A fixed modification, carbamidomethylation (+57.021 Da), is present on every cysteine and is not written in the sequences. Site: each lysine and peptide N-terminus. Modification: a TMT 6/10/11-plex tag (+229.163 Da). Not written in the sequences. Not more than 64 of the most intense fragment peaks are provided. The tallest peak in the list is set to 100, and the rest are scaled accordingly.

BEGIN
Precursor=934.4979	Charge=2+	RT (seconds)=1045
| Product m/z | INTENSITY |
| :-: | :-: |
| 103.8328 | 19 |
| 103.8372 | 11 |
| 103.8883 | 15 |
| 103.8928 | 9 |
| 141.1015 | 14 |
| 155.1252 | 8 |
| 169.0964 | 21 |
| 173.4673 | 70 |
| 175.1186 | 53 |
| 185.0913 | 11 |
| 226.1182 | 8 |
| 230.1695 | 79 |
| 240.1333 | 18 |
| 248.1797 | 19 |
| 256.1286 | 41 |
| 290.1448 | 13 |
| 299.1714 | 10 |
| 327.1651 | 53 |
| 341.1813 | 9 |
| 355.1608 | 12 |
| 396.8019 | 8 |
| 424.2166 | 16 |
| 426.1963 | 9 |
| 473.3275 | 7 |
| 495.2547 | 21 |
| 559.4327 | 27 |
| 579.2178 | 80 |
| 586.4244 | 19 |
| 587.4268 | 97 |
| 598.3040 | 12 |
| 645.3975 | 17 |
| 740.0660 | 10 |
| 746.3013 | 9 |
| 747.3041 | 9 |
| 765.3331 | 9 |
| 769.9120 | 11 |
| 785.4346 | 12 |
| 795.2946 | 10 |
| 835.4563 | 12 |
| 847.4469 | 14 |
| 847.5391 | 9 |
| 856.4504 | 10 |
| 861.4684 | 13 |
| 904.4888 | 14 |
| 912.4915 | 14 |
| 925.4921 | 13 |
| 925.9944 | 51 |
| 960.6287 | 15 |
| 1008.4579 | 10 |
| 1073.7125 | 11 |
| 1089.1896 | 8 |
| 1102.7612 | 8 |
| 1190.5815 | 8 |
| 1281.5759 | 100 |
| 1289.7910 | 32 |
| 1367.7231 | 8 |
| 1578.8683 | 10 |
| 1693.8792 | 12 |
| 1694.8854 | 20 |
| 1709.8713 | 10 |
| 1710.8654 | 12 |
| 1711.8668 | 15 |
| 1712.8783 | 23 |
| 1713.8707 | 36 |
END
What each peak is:
- 175.1186: y1 +R
- 290.1448: y2 +D
- 579.2178: y4 +CE
- 795.2946: y6 +TD
- 1281.5759: y10
- 587.4268: b1 +K
- 847.5391: b3 +PY
- 960.6287: b4 +L
- 1073.7125: b5 +I
- 1289.7910: b7 +TD
- 645.3975: b7(2+)
- 1578.8683: b9 +CE
- 1693.8792: b10 +D
- 847.4469: b10(2+)
- 559.4327: a1
- 925.4921: p-H2O(2+)
- 925.9944: p-NH3(2+)
- 230.1695: intact tag
- 1694.8854: b10 iso1
Interpretation: KPYLITDCEDR (near certain, 99%)
Modified residues: only the fixed ones
Chemical formula: C76[13C]8H136N18[15N]2O25S
Calculated mass: 1866.9915 Da
Precursor error: -5.5 ppm
Explained intensity: 49%
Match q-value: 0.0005
Organism: Chaetomium thermophilum

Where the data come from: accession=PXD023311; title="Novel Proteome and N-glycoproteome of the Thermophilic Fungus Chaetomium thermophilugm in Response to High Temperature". The sample was taken from Thermochaetoides thermophila. Enzyme used for proteolysis: trypsin. Fragmentation: HCD; instrument: Q Exactive Plus.